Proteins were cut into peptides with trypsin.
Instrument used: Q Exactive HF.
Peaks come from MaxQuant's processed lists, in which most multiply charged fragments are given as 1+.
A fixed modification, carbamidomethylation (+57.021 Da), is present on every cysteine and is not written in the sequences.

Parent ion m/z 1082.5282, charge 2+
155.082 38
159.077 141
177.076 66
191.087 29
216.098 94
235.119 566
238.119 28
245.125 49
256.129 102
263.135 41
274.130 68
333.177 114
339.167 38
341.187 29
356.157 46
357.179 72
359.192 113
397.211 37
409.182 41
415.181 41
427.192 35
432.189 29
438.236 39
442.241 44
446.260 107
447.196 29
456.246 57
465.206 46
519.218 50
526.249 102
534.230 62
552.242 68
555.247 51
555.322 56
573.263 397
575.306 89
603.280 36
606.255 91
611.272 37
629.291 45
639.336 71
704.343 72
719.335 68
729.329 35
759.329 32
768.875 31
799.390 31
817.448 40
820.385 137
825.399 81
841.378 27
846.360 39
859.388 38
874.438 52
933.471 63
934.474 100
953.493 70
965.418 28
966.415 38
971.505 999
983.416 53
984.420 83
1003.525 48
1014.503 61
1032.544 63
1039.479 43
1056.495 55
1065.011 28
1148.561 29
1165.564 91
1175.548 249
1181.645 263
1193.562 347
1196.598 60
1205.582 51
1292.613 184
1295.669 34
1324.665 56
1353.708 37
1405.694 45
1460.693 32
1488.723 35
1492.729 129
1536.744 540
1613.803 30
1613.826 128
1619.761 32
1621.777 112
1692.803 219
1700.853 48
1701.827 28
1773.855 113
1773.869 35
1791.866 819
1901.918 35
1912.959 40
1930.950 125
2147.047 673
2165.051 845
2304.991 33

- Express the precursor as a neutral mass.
  Mass (neutral) 2163.042 Da, computed as (m/z − 1.00728) × 2.

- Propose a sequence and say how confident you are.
  #1 HPTESPYGNPIPGLEELGEK (very high)

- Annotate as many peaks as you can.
  - 333.177: y3
- 446.260: y4
- 575.306: y5
- 704.343: y6
- 874.438: y8
- 971.505: y9
- 1181.645: y11
- 1295.669: y12
- 235.119: b2
- 465.206: b4
- 552.242: b5
- 983.416: b9
- 1193.562: b11
- 1460.693: b14
- 953.493: y9-H2O
- 639.336: y12-H2O^2
- 447.196: b4-H2O
- 534.230: b5-H2O
- 965.418: b9-H2O
- 1175.548: b11-H2O
- 1165.564: a11
- 397.211: internal-PGLE
- 415.181: internal-PTES
- 432.189: internal-PYGN
- 526.249: internal-PGLEE

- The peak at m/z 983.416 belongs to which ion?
  m/z: 983.416 | Ion: b9 | Description: the first 9 residues (HPTESPYGN), charge 1+